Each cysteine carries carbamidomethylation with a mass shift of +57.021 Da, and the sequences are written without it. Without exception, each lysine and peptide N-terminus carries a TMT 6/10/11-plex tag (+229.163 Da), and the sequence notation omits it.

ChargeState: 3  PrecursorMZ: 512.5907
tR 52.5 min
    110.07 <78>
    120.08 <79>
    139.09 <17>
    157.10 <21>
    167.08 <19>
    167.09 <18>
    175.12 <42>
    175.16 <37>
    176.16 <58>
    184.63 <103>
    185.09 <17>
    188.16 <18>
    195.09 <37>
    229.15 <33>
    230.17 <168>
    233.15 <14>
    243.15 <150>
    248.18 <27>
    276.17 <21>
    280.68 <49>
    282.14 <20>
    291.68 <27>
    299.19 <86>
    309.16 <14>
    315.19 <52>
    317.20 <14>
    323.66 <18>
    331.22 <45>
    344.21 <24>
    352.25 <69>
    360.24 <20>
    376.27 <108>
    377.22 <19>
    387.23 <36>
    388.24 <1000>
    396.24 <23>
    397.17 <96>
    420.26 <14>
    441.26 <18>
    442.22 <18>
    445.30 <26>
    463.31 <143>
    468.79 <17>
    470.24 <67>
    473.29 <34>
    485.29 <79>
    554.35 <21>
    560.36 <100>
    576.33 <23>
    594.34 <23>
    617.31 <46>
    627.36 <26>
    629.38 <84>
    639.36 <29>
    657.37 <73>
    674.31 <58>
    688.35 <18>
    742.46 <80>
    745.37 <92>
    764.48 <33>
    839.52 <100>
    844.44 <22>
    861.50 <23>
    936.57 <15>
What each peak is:
* 175.12 = y1
* 276.17 = y2
* 470.24 = y4
* 617.31 = y5
* 309.16 = y5(2+)
* 688.35 = y6
* 745.37 = y7
* 844.44 = y8
* 397.17 = b1
* 396.24 = b2-H3PO4
* 594.34 = b4-H3PO4
* 674.31 = b4-H2O
* 110.07 = imm. H
* 120.08 = imm. F
* 230.17 = cleaved tag
Possible peptides:
1. S[+79.9663]PPTVGAFGHTR (prob. 98%)
Mods: phosphorylation on S1 | Chemical formula: C62[13C]4H104N18[15N]O21P | Calculated mass: 1534.7496 Da | Matched intensity: 21% | Cleavages seen: 8 of 11 | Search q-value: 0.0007 | Protein: Ankyrin repeat and LEM domain-containing protein 2 (ANKLE2, Q86XL3) | Location: 662-673

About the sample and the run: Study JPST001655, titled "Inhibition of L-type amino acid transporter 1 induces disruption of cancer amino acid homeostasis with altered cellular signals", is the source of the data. The origin of the sample is Homo sapiens. Experimental condition: material: biliary tract cancer cells; strain: KKU-100; time: 30 min; extract: Fe(III)-IMAC phosphopeptide enrichment. Digestion protease: trypsin. Note that the instrument was Q Exactive.